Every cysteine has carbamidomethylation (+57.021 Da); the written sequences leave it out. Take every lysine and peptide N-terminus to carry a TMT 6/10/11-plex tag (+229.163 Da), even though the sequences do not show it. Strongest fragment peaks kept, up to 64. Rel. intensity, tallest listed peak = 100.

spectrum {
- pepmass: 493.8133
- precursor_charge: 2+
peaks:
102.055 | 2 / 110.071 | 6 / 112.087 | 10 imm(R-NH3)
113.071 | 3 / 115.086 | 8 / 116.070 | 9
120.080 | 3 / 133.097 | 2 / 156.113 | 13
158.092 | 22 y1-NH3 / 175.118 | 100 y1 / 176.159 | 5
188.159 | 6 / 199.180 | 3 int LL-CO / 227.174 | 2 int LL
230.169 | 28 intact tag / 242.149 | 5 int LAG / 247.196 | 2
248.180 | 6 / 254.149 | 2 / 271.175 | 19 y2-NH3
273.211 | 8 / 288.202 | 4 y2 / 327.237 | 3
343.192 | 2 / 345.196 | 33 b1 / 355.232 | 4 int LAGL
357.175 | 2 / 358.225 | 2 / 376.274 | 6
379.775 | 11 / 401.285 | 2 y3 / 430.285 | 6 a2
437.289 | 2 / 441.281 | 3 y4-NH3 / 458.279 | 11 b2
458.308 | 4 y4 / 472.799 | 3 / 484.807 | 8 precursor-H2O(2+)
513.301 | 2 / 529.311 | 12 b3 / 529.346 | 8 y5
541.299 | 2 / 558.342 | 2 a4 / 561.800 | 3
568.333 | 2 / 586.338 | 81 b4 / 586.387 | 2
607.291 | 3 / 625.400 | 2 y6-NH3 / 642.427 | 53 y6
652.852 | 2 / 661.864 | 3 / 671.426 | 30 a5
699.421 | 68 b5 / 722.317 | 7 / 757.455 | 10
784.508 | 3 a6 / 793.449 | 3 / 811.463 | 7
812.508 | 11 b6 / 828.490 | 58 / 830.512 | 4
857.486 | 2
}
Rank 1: DLAGLLR
P(correct): 99%
Modifications: only the fixed ones
Formula: C41[13C]4H80N11[15N]O12
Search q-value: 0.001
Protein: VWFA domain-containing protein (NEMVEDRAFT_v1g243265, A7S6T1)
Species: Nematostella vectensis
Neutral mass: 985.612 Da

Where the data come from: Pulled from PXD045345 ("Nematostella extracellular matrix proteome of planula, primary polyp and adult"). This sample is of Nematostella vectensis origin. Recorded for this sample: material: decellularized mesoglea (extracellular matrix). Enzyme: trypsin. Instrument of acquisition: Q Exactive.